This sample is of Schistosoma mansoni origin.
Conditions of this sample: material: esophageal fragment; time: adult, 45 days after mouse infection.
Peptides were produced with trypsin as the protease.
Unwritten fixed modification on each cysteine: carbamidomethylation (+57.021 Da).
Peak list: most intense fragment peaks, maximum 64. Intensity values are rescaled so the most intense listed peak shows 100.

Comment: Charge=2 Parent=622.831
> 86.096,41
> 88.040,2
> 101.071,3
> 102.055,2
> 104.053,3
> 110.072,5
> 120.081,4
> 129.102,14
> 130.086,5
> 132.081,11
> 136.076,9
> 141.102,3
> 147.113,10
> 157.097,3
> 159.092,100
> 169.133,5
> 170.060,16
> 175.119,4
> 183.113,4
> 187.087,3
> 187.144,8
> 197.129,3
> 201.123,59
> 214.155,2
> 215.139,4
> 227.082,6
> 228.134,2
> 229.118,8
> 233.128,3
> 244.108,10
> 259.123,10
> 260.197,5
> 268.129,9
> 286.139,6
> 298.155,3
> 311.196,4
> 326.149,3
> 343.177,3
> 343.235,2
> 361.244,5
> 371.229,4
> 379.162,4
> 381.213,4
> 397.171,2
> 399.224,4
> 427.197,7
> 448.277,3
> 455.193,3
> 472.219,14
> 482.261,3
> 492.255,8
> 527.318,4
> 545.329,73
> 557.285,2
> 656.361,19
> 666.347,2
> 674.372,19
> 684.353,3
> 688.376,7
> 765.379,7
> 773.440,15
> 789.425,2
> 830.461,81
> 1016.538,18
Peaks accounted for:
147.113	y(1)
260.197	y(2)
361.244	y(3)
448.277	y(4)
545.329	y(5)
674.372	y(6)
773.440	y(7)
830.461	y(8)
1016.538	y(9)
229.118	b(2)
472.219	b(4)
129.102	y(1)-H2O
130.086	y(1)-NH3
343.235	y(3)-H2O
527.318	y(5)-H2O
656.361	y(6)-H2O
88.040	a(1)
201.123	a(2)
157.097	internal-GV
187.144	internal-TI-CO
197.129	internal-TI-H2O
215.139	internal-TI
244.108	internal-WG
268.129	internal-GVE-H2O
286.139	internal-GVE
343.177	internal-WGV
399.224	internal-PSTI
86.096	immonium L/I
102.055	immonium E
159.092	immonium W
Top hit: DIWGVEPSTIK (99%)
PTMs: none
Elemental formula: C57H89N13O18
Intensity explained: 77%
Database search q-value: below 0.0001
Organism: Schistosoma mansoni
Neutral mass: 1243.647 Da
Order not shown by the fragments: D1-I2